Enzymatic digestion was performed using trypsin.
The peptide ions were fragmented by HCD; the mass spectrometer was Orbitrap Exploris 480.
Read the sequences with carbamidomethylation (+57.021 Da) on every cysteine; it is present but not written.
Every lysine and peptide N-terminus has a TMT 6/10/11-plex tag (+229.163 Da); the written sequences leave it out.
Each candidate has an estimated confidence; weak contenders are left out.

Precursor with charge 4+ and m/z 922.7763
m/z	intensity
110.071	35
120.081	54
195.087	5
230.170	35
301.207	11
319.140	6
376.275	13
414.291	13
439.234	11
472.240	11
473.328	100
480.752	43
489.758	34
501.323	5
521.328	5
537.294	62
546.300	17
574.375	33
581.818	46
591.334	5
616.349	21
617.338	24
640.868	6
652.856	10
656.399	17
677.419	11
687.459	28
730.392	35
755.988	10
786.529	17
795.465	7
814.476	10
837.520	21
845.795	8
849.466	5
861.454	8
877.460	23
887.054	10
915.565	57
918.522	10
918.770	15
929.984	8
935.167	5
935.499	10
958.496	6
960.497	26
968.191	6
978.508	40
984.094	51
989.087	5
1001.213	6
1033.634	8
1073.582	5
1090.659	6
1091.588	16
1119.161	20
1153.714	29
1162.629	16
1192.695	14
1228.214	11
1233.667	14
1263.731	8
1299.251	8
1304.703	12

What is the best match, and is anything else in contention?
AISDNFTIAAAFGNVHGVYKPGNVVLTPK, near certain

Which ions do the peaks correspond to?
376.275 [y(1)]; 473.328 [y(2)]; 574.375 [y(3)]; 687.459 [y(4)]; 786.529 [y(5)]; 1153.714 [y(9)]; 755.988 [y(10)²⁺]; 837.520 [y(11)²⁺]; 887.054 [y(12)²⁺]; 915.565 [y(13)²⁺]; 984.094 [y(14)²⁺]; 656.399 [y(14)³⁺]; 1033.634 [y(15)²⁺]; 1090.659 [y(16)²⁺]; 1119.161 [y(17)²⁺]; 1192.695 [y(18)²⁺]; 795.465 [y(18)³⁺]; 1228.214 [y(19)²⁺]; 1263.731 [y(20)²⁺]; 1299.251 [y(21)²⁺]; 301.207 [b(1)]; 414.291 [b(2)]; 501.323 [b(3)]; 616.349 [b(4)]; 730.392 [b(5)]; 877.460 [b(6)]; 978.508 [b(7)]; 1091.588 [b(8)]; 1162.629 [b(9)]; 1233.667 [b(10)]; 1304.703 [b(11)]; 929.984 [b(16)²⁺]; 958.496 [b(17)²⁺]; 845.795 [b(20)³⁺]; 935.167 [b(23)³⁺]; 968.191 [b(24)³⁺]; 1001.213 [b(25)³⁺]; 960.497 [b(7)-H2O]; 1073.582 [b(8)-H2O]; 849.466 [a(6)]; 918.522 [p-NH3⁴⁺]; 195.087 [HG internal]; 319.140 [FGN internal]; 521.328 [YK internal]; 677.419 [GVYK internal]; 110.071 [immonium H]; 120.081 [immonium F]; 230.170 [intact tag]; 918.770 [p-NH3⁴⁺+i]; 935.499 [b(23)³⁺+i]

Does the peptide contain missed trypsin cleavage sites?
It has none.